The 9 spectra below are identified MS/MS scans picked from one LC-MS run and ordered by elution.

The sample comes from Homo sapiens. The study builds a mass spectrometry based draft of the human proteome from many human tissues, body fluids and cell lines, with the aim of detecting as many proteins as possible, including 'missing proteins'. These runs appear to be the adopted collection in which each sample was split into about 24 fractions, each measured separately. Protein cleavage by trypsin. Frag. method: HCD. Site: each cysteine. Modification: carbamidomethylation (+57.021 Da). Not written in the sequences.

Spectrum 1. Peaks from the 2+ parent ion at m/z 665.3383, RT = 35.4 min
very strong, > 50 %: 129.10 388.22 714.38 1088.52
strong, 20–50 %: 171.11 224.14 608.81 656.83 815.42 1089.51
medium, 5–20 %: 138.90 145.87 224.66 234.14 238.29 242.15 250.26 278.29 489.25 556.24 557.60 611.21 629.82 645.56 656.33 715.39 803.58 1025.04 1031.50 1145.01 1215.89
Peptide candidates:
1. [Acetyl]-AKGSETPGATPGSK: 0.99
Chemical formula: C55H92N16O22
Observed mass: 1328.662 Da
Stretches of unproven order: S4-E5, P7-T10, P11-G12, S13-K14
Assigned peaks:
* 129.10 = y1-H2O
* 224.14 = b2-H2O
* 234.14 = y2
* 242.15 = b2
* 388.22 = y4
* 608.81 = y13++
* 656.33 = p-H2O++
* 656.83 = p-NH3++
* 714.38 = y8
* 815.42 = y9
* 1031.50 = y11
* 1088.52 = y12

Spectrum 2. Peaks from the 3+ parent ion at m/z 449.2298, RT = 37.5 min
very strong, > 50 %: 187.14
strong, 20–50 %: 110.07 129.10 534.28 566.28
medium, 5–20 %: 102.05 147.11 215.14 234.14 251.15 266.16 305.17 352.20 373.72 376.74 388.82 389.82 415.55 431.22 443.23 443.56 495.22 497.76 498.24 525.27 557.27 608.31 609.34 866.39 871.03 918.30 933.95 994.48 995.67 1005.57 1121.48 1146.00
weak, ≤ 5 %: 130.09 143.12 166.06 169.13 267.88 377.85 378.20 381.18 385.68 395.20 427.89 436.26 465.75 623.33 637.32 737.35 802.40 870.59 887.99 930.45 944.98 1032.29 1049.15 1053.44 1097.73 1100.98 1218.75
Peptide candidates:
1. TLHKEELNM[Oxidation]SK: 0.99
Chemical formula: C56H96N16O20S
Observed mass: 1344.668 Da
Stretches of unproven order: none
Assigned peaks:
* 102.05 = immonium E
* 110.07 = immonium H
* 129.10 = y1-H2O
* 130.09 = y1-NH3
* 147.11 = y1
* 187.14 = a2
* 215.14 = b2
* 234.14 = y2
* 251.15 = internal LH
* 266.16 = internal HK
* 305.17 = b5++
* 352.20 = b3
* 381.18 = y3
* 395.20 = internal HKE
* 415.55 = y10+++
* 431.22 = y4-CH4SO
* 443.23 = p-H2O+++
* 443.56 = p-NH3+++
* 495.22 = y4
* 534.28 = y9-CH4SO++
* 557.27 = y9-H2O++
* 566.28 = y9++
* 608.31 = y5
* 609.34 = b5
* 737.35 = y6
* 802.40 = y7-CH4SO
* 866.39 = y7
* 994.48 = y8

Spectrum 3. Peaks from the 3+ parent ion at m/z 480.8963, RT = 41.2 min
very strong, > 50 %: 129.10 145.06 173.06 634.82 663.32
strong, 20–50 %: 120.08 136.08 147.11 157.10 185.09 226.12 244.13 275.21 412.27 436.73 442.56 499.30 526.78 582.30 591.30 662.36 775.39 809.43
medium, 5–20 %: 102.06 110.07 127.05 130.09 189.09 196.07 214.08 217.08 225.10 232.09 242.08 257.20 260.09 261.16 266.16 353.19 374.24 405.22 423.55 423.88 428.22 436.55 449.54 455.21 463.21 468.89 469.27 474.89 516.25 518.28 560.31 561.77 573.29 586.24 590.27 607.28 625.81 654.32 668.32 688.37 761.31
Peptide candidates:
1. DGSEDKFYSHKK: 0.99
Chemical formula: C63H93N17O22
Observed mass: 1439.667 Da
Stretches of unproven order: none
Assigned peaks:
* 102.06 = immonium E
* 110.07 = immonium H
* 120.08 = immonium F
* 129.10 = y1-H2O
* 130.09 = y1-NH3
* 136.08 = immonium Y
* 145.06 = a2
* 147.11 = y1
* 173.06 = b2
* 189.09 = internal SE-CO
* 217.08 = internal SE
* 225.10 = internal SH
* 232.09 = a3
* 242.08 = b3-H2O
* 244.13 = internal DK
* 257.20 = y2-H2O
* 260.09 = b3
* 266.16 = internal HK
* 275.21 = y2
* 353.19 = internal SHK
* 405.22 = y6++
* 412.27 = y3
* 423.55 = y10+++
* 423.88 = y10+++ isotope
* 442.56 = y11+++
* 469.27 = y7++
* 474.89 = p-H2O+++
* 499.30 = y4
* 526.78 = y8++
* 582.30 = y9-H2O++
* 591.30 = y9++
* 625.81 = y10-H2O++
* 634.82 = y10++
* 654.32 = y11-H2O++
* 662.36 = y5
* 663.32 = y11++
* 761.31 = b7-H2O
* 809.43 = y6

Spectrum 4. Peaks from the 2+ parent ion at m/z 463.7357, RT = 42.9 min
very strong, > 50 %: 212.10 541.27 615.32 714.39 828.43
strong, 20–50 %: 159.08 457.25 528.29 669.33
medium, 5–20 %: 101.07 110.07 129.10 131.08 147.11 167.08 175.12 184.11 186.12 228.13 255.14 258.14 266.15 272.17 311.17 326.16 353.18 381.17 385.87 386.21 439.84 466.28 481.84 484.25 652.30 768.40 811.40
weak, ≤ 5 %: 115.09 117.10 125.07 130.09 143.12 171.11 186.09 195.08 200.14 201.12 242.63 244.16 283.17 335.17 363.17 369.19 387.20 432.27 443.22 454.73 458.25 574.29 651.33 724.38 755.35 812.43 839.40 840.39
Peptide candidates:
1. PNVSAANPR picked at isotope +1: 0.90
Chemical formula: C38H64N14O13
Observed mass: 925.457 Da (M+1 peak)
Stretches of unproven order: none
Assigned peaks:
* 131.08 = internal SA-CO
* 159.08 = internal SA
* 175.12 = y1
* 184.11 = a2
* 186.09 = internal AN
* 195.08 = b2-NH3
* 212.10 = b2
* 255.14 = y2-NH3
* 258.14 = internal VSA
* 272.17 = y2
* 283.17 = a3
* 311.17 = b3
* 369.19 = y3-NH3
* 381.17 = b4-NH3
* 386.21 = y3
* 454.73 = p-NH3++
* 457.25 = y4
* 528.29 = y5
* 615.32 = y6
* 714.39 = y7
* 811.40 = y8-NH3
* 828.43 = y8

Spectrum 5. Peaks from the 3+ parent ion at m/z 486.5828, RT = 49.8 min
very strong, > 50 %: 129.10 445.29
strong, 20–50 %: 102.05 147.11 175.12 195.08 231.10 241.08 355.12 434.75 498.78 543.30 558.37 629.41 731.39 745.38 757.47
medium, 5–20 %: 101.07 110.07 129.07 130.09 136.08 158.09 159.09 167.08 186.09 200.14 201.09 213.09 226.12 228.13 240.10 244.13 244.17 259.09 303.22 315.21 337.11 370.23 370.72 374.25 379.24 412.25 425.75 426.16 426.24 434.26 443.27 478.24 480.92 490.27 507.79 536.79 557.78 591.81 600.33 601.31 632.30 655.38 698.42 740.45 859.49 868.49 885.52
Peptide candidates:
1. EENAEQQALAAKR: 0.99
Chemical formula: C59H100N20O23
Observed mass: 1456.727 Da
Stretches of unproven order: none
Assigned peaks:
* 101.07 = immonium Q
* 102.05 = a1
* 158.09 = y1-NH3
* 175.12 = y1
* 186.09 = internal NA
* 200.14 = internal AK
* 201.09 = internal AE
* 231.10 = a2
* 241.08 = b2-H2O
* 259.09 = b2
* 303.22 = y2
* 315.21 = y6++
* 355.12 = b3-H2O
* 370.72 = y7-NH3++
* 374.25 = y3
* 379.24 = y7++
* 426.16 = b4-H2O
* 434.75 = y8-NH3++
* 443.27 = y8++
* 445.29 = y4
* 498.78 = y9-H2O++
* 507.79 = y9++
* 543.30 = y10++
* 558.37 = y5
* 591.81 = y11-NH3++
* 600.33 = y11++
* 629.41 = y6
* 740.45 = y7-NH3
* 757.47 = y7
* 868.49 = y8-NH3
* 885.52 = y8

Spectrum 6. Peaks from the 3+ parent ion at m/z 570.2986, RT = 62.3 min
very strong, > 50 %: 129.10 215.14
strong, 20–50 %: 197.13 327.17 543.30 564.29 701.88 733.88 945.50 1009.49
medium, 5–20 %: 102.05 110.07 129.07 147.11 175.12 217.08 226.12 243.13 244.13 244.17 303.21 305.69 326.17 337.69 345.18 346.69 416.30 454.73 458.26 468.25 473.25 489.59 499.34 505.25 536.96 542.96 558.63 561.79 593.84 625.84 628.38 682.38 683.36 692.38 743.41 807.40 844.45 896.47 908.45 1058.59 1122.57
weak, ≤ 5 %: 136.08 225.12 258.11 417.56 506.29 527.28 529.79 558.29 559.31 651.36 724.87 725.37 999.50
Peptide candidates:
1. EITDKITTDEM[Oxidation]IKR: 0.99
Chemical formula: C71H125N19O27S
Observed mass: 1707.874 Da
Stretches of unproven order: E10-M11
Assigned peaks:
* 102.05 = a1
* 175.12 = y1
* 215.14 = a2
* 217.08 = internal TD
* 225.12 = b2-H2O
* 243.13 = b2
* 244.13 = internal DK
* 303.21 = y2
* 326.17 = b3-H2O
* 327.17 = internal TDK-H2O
* 337.69 = y5-H2O++
* 345.18 = internal TDK
* 346.69 = y5++
* 416.30 = y3
* 454.73 = y7++
* 458.26 = internal ITDK
* 473.25 = y8-CH4SO++
* 489.59 = y12+++
* 499.34 = y4-CH4SO
* 505.25 = y8++
* 527.28 = y13+++
* 529.79 = y9-CH4SO++
* 561.79 = y9++
* 564.29 = p-H2O+++
* 593.84 = y10-CH4SO++
* 625.84 = y10++
* 651.36 = y11-CH4SO++
* 682.38 = b6-H2O
* 683.36 = y11++
* 692.38 = y5
* 701.88 = y12-CH4SO++
* 724.87 = y12-H2O++
* 725.37 = y12-NH3++
* 733.88 = y12++
* 743.41 = y6-CH4SO
* 807.40 = y6
* 844.45 = y7-CH4SO
* 908.45 = y7
* 945.50 = y8-CH4SO
* 999.50 = b9-H2O
* 1009.49 = y8
* 1058.59 = y9-CH4SO
* 1122.57 = y9

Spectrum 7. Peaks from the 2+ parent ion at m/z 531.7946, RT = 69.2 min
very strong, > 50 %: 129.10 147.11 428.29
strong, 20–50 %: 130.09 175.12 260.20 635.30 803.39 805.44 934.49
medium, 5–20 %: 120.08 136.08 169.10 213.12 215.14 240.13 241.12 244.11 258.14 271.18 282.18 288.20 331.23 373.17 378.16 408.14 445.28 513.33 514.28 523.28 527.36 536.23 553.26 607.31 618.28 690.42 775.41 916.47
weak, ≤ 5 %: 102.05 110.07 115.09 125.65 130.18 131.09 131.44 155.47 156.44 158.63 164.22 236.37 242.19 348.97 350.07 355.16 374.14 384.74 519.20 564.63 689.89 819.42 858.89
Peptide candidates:
1. KEDYVPALK: 0.99
Chemical formula: C49H79N11O15
Observed mass: 1061.575 Da
Stretches of unproven order: none
Assigned peaks:
* 102.05 = immonium E
* 129.10 = y1-H2O
* 130.09 = y1-NH3
* 136.08 = immonium Y
* 147.11 = y1
* 169.10 = internal PA
* 240.13 = b2-H2O
* 241.12 = b2-NH3
* 242.19 = y2-H2O
* 258.14 = b2
* 260.20 = y2
* 282.18 = internal PAL
* 331.23 = y3
* 355.16 = b3-H2O
* 373.17 = b3
* 408.14 = internal EDY
* 428.29 = y4
* 523.28 = p-NH3++
* 527.36 = y5
* 536.23 = b4
* 607.31 = a5
* 618.28 = b5-NH3
* 635.30 = b5
* 690.42 = y6
* 803.39 = b7
* 805.44 = y7
* 916.47 = b8
* 934.49 = y8

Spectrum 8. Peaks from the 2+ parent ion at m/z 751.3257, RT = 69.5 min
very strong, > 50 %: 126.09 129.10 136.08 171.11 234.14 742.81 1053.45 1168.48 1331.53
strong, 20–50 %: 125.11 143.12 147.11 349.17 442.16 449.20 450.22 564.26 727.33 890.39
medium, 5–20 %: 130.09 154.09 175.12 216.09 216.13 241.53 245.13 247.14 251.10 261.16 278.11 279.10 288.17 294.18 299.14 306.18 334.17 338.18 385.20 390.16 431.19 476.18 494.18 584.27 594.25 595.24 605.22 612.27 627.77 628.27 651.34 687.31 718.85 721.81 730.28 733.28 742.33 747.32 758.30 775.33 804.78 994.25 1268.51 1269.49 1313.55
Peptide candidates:
1. [Acetyl]-KYDYYYNTDSK: 0.99
Chemical formula: C69H92N14O24
Observed mass: 1500.637 Da
Stretches of unproven order: none
Assigned peaks:
* 129.10 = y1-H2O
* 130.09 = y1-NH3
* 136.08 = immonium Y
* 143.12 = a1
* 147.11 = y1
* 171.11 = b1
* 216.13 = y2-H2O
* 234.14 = y2
* 251.10 = internal YD-CO
* 278.11 = internal YN
* 279.10 = internal YD
* 306.18 = a2
* 334.17 = b2
* 349.17 = y3
* 431.19 = b3-H2O
* 442.16 = internal YDY
* 449.20 = b3
* 450.22 = y4
* 564.26 = y5
* 584.27 = a4
* 594.25 = b4-H2O
* 595.24 = b4-NH3
* 605.22 = internal YDYY
* 612.27 = b4
* 727.33 = y6
* 742.81 = p-NH3++
* 758.30 = b5-NH3
* 775.33 = b5
* 890.39 = y7
* 1053.45 = y8
* 1168.48 = y9
* 1268.51 = b9
* 1331.53 = y10

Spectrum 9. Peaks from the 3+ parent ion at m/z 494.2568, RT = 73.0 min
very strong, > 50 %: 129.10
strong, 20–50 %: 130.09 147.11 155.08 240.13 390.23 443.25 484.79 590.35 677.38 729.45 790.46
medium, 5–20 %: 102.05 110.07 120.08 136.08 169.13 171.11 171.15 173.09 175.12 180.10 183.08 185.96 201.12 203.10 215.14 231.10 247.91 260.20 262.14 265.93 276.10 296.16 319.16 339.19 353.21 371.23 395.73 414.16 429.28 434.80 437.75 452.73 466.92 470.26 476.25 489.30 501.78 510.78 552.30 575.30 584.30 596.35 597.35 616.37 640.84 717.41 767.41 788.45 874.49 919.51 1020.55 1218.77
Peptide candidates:
1. EALM[Oxidation]TELSTVKDK: 0.99
Chemical formula: C62H109N15O24S
Observed mass: 1479.749 Da
Stretches of unproven order: E1-A2
Assigned peaks:
* 102.05 = a1
* 129.10 = y1-H2O
* 130.09 = y1-NH3
* 147.11 = y1
* 173.09 = a2
* 183.08 = b2-H2O
* 262.14 = y2
* 296.16 = b3-H2O
* 339.19 = y6++
* 390.23 = y3
* 395.73 = y7++
* 489.30 = y4
* 501.78 = y9-H2O++
* 510.78 = y9++
* 552.30 = y10-CH4SO++
* 575.30 = y10-H2O++
* 584.30 = y10++
* 590.35 = y5
* 640.84 = y11++
* 677.38 = y6
* 790.46 = y7
* 919.51 = y8
* 1020.55 = y9